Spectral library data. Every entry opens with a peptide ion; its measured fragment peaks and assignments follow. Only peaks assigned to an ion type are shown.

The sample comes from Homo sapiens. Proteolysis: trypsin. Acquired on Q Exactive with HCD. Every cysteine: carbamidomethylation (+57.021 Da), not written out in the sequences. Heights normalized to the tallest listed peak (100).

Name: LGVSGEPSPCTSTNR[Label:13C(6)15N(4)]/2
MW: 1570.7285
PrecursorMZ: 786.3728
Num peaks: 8
171.112 14 b(2)
299.171 19 y(2)
357.212 26 b(4)
423.194 14 y(7)^2
845.377 21 y(7)
932.402 8 y(8)
1029.462 100 y(9)
1302.567 11 y(12)
Probability: 0.99